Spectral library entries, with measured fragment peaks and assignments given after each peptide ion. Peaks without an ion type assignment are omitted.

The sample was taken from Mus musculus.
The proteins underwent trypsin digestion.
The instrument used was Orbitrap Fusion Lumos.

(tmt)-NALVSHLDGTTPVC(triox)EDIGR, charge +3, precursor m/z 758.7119
110.071   231 [Imm-H]
175.119   119 [y1]
215.114   52 [y2-NH3]
230.170   85 [tag ion]
232.140   999 [y2]
345.224   325 [y3]
415.250   82 [b2]
417.245   123 [b6-H2O^2]
426.250   230 [b6^2]
460.251   420 [y4]
477.164   47 [internal PVC(triox)E]
482.792   139 [b7^2]
528.333   182 [b3]
540.305   261 [b8^2]
568.816   136 [b9^2]
571.283   45 [y5-H2O]
589.293   286 [y5]
592.191   76 [internal PVC(triox)ED]
610.334   252 [b10-H2O^2]
619.340   59 [b10^2]
627.402   256 [b4]
660.858   195 [b11-H2O^2]
669.864   87 [b11^2]
696.423   117 [b5-H2O]
709.385   62 [b12-H2O^2]
714.434   380 [b5]
740.287   57 [y6]
767.924   75 [b13^2]
823.497   39 [a6]
851.492   88 [b6]
936.407   84 [y8]
1079.602   48 [b8]
1320.706   45 [b11-H2O]
How sure: 90%

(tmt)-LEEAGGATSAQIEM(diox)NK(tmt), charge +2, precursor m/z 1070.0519
230.170   999 [tag ion]
315.259   180 [a1]
343.254   237 [b1]
376.275   208 [y1]
444.301   90 [a2]
472.296   270 [b2]
490.316   77 [y2]
573.344   92 [a3]
601.339   289 [b3]
653.349   193 [y3]
672.376   172 [b4]
729.397   70 [b5]
782.391   165 [y4]
786.418   134 [b6]
857.456   157 [b7]
895.473   116 [y5]
1061.544   173 [precursor-NH3^2]
1116.574   75 [b10]
1117.577   78 [b10 M+1]
1181.599   89 [y8]
1244.629   79 [b11]
1282.647   71 [y9]
1283.652   77 [y9 M+1]
1468.734   151 [b13-H2O]
How sure: 90%

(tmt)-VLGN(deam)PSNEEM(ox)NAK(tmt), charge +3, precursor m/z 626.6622
230.170   224 [tag ion]
301.243   60 [a1]
329.239   117 [b1]
376.275   507 [y1]
442.322   114 [b2]
447.312   344 [y2]
499.343   90 [b3]
544.329   89 [y3-NH3]
561.355   353 [y3]
614.370   999 [b4]
644.392   143 [y4-CH4SO]
708.390   123 [y4]
773.434   84 [y5-CH4SO]
780.444   149 [b6-H2O]
798.455   218 [b6]
837.432   53 [y5]
912.497   157 [b7]
1041.539   85 [b8]
1170.581   67 [b9]
How sure: 98%

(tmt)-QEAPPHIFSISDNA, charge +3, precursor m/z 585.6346
110.071   38 [Imm-H]
175.071   30 [internal SD-CO]
187.071   50 [y2-NH3]
203.066   69 [internal SD]
204.097   33 [y2]
230.077   30 [internal DN]
230.170   123 [tag ion]
302.098   31 [y3-NH3]
358.228   41 [b1]
445.240   999 [b6^2]
487.271   122 [b2]
501.782   361 [b7^2]
558.308   348 [b3]
575.315   234 [b8^2]
609.827   520 [b9-H2O^2]
618.832   185 [b9^2]
655.361   77 [b4]
666.369   72 [b10-H2O^2]
709.885   64 [b11-H2O^2]
767.398   39 [b12-H2O^2]
776.403   85 [b12^2]
861.474   31 [a6]
889.472   129 [b6]
1002.556   30 [b7]
How sure: 99%